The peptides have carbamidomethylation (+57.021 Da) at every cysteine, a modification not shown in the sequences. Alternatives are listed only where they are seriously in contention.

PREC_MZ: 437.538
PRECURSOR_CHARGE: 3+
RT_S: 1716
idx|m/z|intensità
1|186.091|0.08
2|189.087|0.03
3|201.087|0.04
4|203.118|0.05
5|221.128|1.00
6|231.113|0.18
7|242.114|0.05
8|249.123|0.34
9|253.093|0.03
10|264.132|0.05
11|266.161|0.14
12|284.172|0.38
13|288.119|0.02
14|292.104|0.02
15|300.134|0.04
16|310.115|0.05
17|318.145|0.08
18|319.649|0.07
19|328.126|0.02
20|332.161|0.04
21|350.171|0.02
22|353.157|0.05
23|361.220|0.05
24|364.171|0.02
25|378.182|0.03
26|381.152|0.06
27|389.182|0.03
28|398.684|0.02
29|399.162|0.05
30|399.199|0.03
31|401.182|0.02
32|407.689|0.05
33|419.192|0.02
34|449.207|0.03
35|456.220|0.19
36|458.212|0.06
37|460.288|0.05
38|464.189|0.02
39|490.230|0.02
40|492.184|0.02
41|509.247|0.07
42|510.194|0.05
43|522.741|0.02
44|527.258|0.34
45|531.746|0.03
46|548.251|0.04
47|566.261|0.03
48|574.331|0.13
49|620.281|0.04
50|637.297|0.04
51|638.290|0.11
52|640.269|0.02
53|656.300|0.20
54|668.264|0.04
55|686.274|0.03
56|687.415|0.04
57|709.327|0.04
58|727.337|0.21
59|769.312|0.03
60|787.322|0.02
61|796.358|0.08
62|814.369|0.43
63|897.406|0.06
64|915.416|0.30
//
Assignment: FTFTSAEAGDHK [almost certain, 99%]
Modified residues: none
Monoisotopic mass: 1309.5939 Da
Bonds covered: 9 of 11
Protein: GOLD domain-containing protein (CTHT_0045130, G0S9A5)
Ion assignments: a2 at 221.128, y8 at 814.369, y2 at 284.172, b2 at 249.123, y5 at 527.258, y9 at 915.416, y7 at 727.337, y6 at 656.300, y4 at 456.220, b2-H2O at 231.113, y2-H2O at 266.161, y6-H2O at 638.290, y8-H2O at 796.358, y6-H2O^2 at 319.649, y5-H2O at 509.247, y9-H2O at 897.406, y9^2 at 458.212, internal AGDH at 381.152, y5^2 at 264.132, internal GDH at 310.115, y8^2 at 407.689, internal TFT-H2O at 332.161, internal AE at 201.087, y7-H2O at 709.327, b6-H2O at 637.297, b3-H2O at 378.182, internal TS at 189.087, b5-H2O at 566.261, y9-H2O^2 at 449.207, y10^2 at 531.746, internal DH at 253.093, y3 at 399.199, y7^2 at 364.171, y8-H2O^2 at 398.684, internal SAE at 288.119, internal TFT at 350.171, y10-H2O^2 at 522.741

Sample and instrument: Species of origin: Thermochaetoides thermophila. Experimental condition: material: purified mitochondrial complex I. Digestion enzyme: trypsin. MS/MS on Orbitrap Fusion Lumos, fragmentation by HCD.